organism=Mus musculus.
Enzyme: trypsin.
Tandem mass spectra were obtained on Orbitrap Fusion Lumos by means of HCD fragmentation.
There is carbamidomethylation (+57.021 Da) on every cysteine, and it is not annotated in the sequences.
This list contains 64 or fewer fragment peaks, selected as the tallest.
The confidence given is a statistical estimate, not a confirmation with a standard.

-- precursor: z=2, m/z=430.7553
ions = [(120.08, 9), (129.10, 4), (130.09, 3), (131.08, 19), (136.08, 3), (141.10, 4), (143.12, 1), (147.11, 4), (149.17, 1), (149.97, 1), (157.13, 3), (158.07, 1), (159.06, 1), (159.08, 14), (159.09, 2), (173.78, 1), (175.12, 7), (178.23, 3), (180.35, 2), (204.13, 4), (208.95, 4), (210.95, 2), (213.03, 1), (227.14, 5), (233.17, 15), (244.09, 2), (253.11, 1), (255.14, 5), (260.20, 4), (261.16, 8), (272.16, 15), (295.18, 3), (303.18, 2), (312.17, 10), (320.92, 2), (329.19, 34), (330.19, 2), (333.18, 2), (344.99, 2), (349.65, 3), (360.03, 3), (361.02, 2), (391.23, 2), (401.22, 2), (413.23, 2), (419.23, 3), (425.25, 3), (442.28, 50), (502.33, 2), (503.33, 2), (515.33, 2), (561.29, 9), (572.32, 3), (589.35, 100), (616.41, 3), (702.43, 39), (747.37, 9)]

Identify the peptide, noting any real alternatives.
SAIFLGPR
How sure: 99%

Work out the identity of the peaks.
ion	m/z
y1+	175.12
y3+	329.19
y4+	442.28
y5+	589.35
y5++	295.18
y6+	702.43
b2+	159.08
b3+	272.16
b4+	419.23
y2-NH3+	255.14
y3-NH3+	312.17
y4-NH3+	425.25
y5-NH3+	572.32
b4-H2O+	401.22
a2+	131.08
a4+	391.23
internal IF-CO	233.17
internal IF	261.16
imm. F	120.08